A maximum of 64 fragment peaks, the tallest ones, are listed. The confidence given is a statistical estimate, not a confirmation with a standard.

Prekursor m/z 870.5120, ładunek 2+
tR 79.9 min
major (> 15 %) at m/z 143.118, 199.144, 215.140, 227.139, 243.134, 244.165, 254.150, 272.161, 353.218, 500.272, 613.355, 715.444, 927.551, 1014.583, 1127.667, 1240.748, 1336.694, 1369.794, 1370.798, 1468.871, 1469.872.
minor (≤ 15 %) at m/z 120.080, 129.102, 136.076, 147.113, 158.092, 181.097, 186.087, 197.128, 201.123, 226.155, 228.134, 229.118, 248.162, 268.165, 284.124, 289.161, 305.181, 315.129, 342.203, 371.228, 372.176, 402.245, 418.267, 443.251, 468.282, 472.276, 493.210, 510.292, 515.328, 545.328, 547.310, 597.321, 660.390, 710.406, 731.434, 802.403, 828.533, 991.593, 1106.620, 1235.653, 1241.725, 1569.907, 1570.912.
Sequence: (cam)-ITVELISPVALELGTK
Confidence in the match: very likely, 85%
Next best: nothing close
Modifications: carbamidomethylation on the N-terminus
Elemental formula: C79H138N18O25
Monoisotopic mass: 1739.0081 Da
Explained intensity: 76%
Bond coverage: 14 of 15
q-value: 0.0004
Organism: Helicobacter pylori
Order not shown by the fragments: P8-V9
Ions assigned:
129.102  y1-H2O+
143.118  a1+
147.113  y1+
197.128  int PV
201.123  int TV
215.140  int EL-CO
229.118  int VE
243.134  int EL
244.165  a2+
248.162  y2+
254.150  b2-H2O+
268.165  int PVA
272.161  b2+
305.181  y3+
342.203  int VEL
353.218  b3-H2O+
371.228  b3+
418.267  y4+
443.251  int TVEL
472.276  a4+
500.272  b4+
510.292  int PVALE
547.310  y5+
613.355  b5+
660.390  y6+
731.434  y7+
927.551  y9+
991.593  b9-H2O+
1014.583  y10+
1127.667  y11+
1240.748  y12+
1369.794  y13+
1370.798  y13+ 13C
1468.871  y14+
1469.872  y14+ 13C
1569.907  y15+
1570.912  y15+ 13C

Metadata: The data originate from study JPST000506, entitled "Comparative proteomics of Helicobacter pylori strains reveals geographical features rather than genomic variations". The sample: organism: Helicobacter pylori. Proteolysis was carried out with trypsin.